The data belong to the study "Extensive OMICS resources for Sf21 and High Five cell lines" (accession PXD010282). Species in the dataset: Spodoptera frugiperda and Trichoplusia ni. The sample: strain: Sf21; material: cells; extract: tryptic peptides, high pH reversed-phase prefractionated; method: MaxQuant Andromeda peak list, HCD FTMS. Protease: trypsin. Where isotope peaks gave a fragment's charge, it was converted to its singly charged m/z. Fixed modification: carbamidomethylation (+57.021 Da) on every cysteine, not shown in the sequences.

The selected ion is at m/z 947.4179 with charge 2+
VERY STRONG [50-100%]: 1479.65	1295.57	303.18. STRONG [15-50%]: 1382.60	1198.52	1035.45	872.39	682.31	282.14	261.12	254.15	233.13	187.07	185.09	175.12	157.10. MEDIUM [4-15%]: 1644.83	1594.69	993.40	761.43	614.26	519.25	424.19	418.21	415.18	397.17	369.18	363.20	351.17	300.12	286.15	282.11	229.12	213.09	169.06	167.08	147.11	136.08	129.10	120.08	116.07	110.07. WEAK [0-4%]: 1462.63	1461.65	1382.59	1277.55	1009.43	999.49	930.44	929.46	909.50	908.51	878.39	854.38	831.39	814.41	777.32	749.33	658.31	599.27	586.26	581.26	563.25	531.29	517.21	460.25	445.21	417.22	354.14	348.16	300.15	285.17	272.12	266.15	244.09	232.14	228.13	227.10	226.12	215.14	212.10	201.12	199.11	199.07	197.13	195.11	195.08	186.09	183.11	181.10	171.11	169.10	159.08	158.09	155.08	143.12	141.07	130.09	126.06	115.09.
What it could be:
  EGIDPSPYYW[Trp->Kynurenin]YTDQR (strong, 90%)
Monoisotopic mass: 1892.8217 Da; Bond coverage: 13 of 14; Precursor neutral mass: 1892.821 Da
Fragment matches: y1 at 175.12; y2 at 303.18; y3 at 418.21; y4 at 519.25; y5 at 682.31; y6 at 872.39; y7 at 1035.45; y8 at 1198.52; y9 at 1295.57; y10 at 1382.60; y11 at 1479.65; y12 at 1594.69; y13^2 at 854.38; b2 at 187.07; b3 at 300.15; b4 at 415.18; b6 at 599.27; y1-17 at 158.09; y2-18 at 285.17; y2-17 at 286.15; y11-18 at 1461.65; y11-17 at 1462.63; b2-18 at 169.06; b3-18 at 282.14; b4-18 at 397.17; b6-18 at 581.26; a2 at 159.08; int GI-28 at 143.12; int PS-28 at 157.10; int PS-18 at 167.08; int GI at 171.11; int PS at 185.09; int ID-28 at 201.12; int DP at 213.09; int ID at 229.12; int PY-28 at 233.13; int DQ at 244.09; int PY at 261.12; int DPS-18 at 282.11; int DPS at 300.12; int SPY at 348.16; int PYY at 424.19; int PSPY at 445.21; int YYW[Trp->Kynurenin] at 517.21; int PYYW[Trp->Kynurenin] at 614.26; immonium Y at 136.08